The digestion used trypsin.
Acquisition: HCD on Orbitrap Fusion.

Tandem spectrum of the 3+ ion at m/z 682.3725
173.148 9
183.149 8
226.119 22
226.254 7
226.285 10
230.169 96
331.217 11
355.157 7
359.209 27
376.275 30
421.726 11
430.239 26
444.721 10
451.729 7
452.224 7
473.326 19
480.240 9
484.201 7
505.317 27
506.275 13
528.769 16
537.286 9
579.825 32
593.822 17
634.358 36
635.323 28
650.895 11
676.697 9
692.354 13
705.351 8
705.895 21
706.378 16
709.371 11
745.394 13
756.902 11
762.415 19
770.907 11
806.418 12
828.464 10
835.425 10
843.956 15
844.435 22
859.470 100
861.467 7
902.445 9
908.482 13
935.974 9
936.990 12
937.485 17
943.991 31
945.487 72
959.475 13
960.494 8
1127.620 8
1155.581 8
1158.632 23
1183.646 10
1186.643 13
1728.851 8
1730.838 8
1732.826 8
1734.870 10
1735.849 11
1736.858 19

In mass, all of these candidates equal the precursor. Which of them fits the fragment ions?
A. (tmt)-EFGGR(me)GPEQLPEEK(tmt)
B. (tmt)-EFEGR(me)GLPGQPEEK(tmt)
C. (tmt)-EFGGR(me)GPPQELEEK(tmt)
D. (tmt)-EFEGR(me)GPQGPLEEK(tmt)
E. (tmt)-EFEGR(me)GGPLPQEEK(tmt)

Choice E, (tmt)-EFEGR(me)GGPLPQEEK(tmt). Matched b and y ions stand at 10 for A, 17 for B, 9 for C, 13 for D and 19 for E.

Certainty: probable, 90%
Fragment assignments: 226.119 is int(PQ), 230.169 is cleaved tag, 331.217 is a1, 359.209 is b1, 376.275 is y1, 421.726 is y5-NH3++, 430.239 is y5++, 451.729 is b6-NH3++, 480.240 is b7-NH3++, 484.201 is int(PQEE), 505.317 is y2, 506.275 is b2, 528.769 is b8-NH3++, 537.286 is b8++, 593.822 is b9++, 634.358 is y3, 635.323 is b3, 676.697 is precursor-NH3+++, 692.354 is b4, 705.895 is y11++, 706.378 is b11++, 745.394 is y4-NH3, 762.415 is y4, 770.907 is b12++, 835.425 is b13++, 843.956 is y13++, 844.435 is b5-H2O, 859.470 is y5, 902.445 is b6-NH3, 959.475 is b7-NH3, 1183.646 is y9, 1186.643 is b9